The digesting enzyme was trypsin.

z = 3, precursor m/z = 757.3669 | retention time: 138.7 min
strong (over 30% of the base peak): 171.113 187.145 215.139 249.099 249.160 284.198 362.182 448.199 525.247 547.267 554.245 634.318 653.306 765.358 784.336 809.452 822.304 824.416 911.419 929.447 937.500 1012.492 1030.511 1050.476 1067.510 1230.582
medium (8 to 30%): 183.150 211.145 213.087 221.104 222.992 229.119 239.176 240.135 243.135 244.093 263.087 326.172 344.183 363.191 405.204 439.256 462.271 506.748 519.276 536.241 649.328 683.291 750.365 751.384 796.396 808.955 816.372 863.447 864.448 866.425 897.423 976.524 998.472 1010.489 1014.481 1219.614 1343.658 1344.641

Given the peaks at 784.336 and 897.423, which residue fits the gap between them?
A residue mass of 113.084, that of leucine or isoleucine (L/I), matches the observed gap of 113.087.

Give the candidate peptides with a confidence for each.
FYHVPDGITIETLTEKYDE, secure

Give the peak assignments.
y2 263.087 | internal TIE-H2O 326.172 | internal TIE 344.183 | b3 448.199 | b9-H2O(2+) 506.748 | a4 519.276 | y4-H2O 536.241 | b4 547.267 | y4 554.245 | y5 683.291 | y6 784.336 | b7 816.372 | y7 897.423 | b8 929.447 | y8 998.472 | b9-H2O 1012.492 | b9 1030.511